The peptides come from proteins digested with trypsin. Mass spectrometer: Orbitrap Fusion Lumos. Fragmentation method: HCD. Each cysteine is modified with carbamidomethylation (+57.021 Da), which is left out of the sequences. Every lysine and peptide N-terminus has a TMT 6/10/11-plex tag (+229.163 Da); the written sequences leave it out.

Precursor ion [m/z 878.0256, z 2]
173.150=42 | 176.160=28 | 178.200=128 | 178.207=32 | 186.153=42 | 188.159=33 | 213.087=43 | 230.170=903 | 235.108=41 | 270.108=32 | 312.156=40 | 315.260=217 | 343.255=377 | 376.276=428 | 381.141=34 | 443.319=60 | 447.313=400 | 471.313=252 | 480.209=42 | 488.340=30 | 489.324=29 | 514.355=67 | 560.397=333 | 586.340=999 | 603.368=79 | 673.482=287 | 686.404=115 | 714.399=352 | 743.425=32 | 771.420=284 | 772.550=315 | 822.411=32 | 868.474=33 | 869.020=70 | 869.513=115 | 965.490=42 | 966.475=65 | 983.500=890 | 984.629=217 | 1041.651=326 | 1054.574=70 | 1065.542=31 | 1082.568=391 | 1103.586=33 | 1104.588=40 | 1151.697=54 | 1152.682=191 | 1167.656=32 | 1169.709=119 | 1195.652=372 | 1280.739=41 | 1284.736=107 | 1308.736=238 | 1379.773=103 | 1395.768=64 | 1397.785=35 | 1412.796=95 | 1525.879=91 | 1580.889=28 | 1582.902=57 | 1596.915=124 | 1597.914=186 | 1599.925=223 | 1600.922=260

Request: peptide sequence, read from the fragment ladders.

Precursor record: m/z 878.0256 | charge 2+ | neutral mass 1754.037 Da.

y-ion series, C-terminus onward, starting at 19.018 (water plus a proton):
y1 376.276: +357.258 = K(+229.16)
y2 447.313: +71.037 = A
y3 560.397: +113.084 = L/I
y4 673.482: +113.085 = L/I
y5 772.550: +99.068 = V
y7 984.629: +212.079 = possibly D + P (order not shown)
y8 1041.651: +57.022 = G
y9 1169.709: +128.058 = Q
y10 1284.736: +115.027 = D
y11 1412.796: +128.060 = Q
From the final y ion to the full peptide (MH+): 342.25 = L/I with the terminal +229.16

b fragments, read from the N-terminus, starting with one proton (1.007):
b1 343.255: +342.248 = L/I with the terminal +229.16
b2 471.313: +128.058 = Q
b3 586.340: +115.027 = D
b4 714.399: +128.059 = Q
b5 771.420: +57.021 = G
b6 868.474: +97.054 = P
b7 983.500: +115.026 = D
b8 1082.568: +99.068 = V
b9 1195.652: +113.084 = L/I
b10 1308.736: +113.084 = L/I
b11 1379.773: +71.037 = A
Remaining mass between the last b ion and MH+ - H2O: 357.26 = K(+229.16)

Record: peptide LQDQGPDVLLAK, matched; mass 1754.034 Da, calculated. The mass differences alone cannot distinguish L from I.

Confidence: firm, 99%
Marked peaks: PD internal = 213.087; intact tag = 230.170; GPD internal = 270.108; PDV internal = 312.156; a(1)+ = 315.260; b(1)+ = 343.255; y(1)+ = 376.276; a(2)+ = 443.319; y(2)+ = 447.313; b(2)+ = 471.313; y(3)+ = 560.397; b(3)+ = 586.340; y(4)+ = 673.482; a(4)+ = 686.404; b(4)+ = 714.399; a(5)+ = 743.425; b(5)+ = 771.420; y(5)+ = 772.550; b(6)+ = 868.474; prec-H2O++ = 869.020; prec-NH3++ = 869.513; b(7)-H2O+ = 965.490; b(7)-NH3+ = 966.475; b(7)+ = 983.500; y(7)+ = 984.629; y(8)+ = 1041.651; a(8)+ = 1054.574; b(8)-NH3+ = 1065.542; b(8)+ = 1082.568; y(9)-H2O+ = 1151.697; y(9)-NH3+ = 1152.682; a(9)+ = 1167.656; y(9)+ = 1169.709; b(9)+ = 1195.652; a(10)+ = 1280.739; y(10)+ = 1284.736; b(10)+ = 1308.736; b(11)+ = 1379.773; y(11)-NH3+ = 1395.768; y(11)+ = 1412.796